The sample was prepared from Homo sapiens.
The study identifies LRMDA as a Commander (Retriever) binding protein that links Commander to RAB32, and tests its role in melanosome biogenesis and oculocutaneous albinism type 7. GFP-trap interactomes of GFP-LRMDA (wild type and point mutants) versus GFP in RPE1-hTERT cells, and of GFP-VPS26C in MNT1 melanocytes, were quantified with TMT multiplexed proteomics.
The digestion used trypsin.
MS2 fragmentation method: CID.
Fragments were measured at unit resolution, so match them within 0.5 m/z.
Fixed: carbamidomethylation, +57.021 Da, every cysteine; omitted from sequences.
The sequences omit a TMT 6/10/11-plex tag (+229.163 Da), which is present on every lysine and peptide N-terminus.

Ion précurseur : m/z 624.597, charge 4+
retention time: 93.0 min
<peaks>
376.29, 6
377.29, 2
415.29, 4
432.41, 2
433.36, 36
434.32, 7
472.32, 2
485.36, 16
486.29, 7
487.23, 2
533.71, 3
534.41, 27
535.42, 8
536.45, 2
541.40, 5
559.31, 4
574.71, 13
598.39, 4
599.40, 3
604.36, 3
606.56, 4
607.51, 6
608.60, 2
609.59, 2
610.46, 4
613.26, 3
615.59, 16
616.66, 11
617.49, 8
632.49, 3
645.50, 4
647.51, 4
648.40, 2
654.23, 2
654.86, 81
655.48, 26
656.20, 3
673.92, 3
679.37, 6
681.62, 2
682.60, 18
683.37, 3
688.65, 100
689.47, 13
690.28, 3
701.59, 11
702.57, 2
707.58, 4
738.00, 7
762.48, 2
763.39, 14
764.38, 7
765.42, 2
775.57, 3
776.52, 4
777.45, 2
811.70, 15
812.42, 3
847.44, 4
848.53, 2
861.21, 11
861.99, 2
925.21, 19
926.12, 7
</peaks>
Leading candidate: EHLGHESDNLLFVQITGK - very strong, 99%
Mods: only the fixed ones
Molecular formula: C106[13C]8H181N27[15N]2O33
Intensity explained: 55%
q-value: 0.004
Species: Homo sapiens
Peaks accounted for: 688.65 is b16^3 | 654.86 is b15^3 | 433.36 is y2 | 534.41 is y3 | 925.21 is b14^2 | 811.70 is b12^2 | 574.71 is b13^3 | 861.21 is b13^2 | 535.42 is y3 iso1 | 434.32 is y2 iso1 | 376.29 is y1 | 647.51 is y4 | 775.57 is y5 | 377.29 is y1 iso1